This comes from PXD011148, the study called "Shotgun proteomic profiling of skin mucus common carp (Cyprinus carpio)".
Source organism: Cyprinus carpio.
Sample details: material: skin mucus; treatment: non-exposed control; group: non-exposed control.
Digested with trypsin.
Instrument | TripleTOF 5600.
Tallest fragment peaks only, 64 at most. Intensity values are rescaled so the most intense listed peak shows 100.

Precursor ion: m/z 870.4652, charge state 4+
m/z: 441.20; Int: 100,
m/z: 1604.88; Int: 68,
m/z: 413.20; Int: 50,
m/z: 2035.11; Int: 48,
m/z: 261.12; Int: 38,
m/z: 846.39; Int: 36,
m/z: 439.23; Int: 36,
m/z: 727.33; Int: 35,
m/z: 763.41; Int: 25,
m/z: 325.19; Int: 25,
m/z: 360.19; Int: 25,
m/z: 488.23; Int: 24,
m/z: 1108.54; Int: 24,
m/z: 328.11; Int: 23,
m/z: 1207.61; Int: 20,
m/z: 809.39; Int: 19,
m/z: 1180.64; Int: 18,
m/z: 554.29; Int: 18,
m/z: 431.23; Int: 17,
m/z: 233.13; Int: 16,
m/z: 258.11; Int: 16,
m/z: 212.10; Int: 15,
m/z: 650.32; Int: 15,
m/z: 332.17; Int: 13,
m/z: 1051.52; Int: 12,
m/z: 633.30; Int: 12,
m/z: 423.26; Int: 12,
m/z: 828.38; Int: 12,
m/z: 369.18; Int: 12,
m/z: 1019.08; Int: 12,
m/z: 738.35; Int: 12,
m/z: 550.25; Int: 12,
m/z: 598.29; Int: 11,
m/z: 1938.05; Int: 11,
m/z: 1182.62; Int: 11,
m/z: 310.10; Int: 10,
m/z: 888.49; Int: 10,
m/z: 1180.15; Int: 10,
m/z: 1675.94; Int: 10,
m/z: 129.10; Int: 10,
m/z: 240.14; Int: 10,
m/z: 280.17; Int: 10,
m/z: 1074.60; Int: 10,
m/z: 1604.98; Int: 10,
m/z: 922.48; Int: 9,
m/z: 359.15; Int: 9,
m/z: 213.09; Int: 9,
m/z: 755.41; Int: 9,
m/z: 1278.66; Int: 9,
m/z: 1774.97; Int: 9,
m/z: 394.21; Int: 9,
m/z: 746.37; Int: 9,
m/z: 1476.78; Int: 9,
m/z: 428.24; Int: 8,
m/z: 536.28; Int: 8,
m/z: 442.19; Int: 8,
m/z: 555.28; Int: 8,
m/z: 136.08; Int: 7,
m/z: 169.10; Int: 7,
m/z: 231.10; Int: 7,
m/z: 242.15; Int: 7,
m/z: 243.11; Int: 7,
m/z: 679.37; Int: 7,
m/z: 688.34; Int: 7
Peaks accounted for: imm. Y = 136.08 | b3-H2O = 310.10 | int(QPV) = 325.19 | b3 = 328.11 | int(PYV) = 360.19 | a4 = 413.20 | y3 = 423.26 | int(PYVA) = 431.23 | int(PVQN) = 439.23 | b4 = 441.20 | b5-H2O = 536.28 | b5 = 554.29 | int(PVQNPN) = 650.32 | y20^2 = 1074.60 | y22^2 = 1180.15 | y15 = 1604.88 | y16 = 1675.94 | y17 = 1774.97 | y18 = 1938.05 | y19 = 2035.11
Interpretation: (pyro)-QSEILQPVQNPNLPYVAPISGGLREGMALYLK
Confidence: strong
Chemical formula: C158H252N40O46S
Error: -0.4 ppm
Share of listed intensity explained: 46%
Backbone bonds with an ion: 11 of 31
Residues the ladder does not order: Q1-E3, Q6-N10, P11-N12, P18-L29, Y30-K32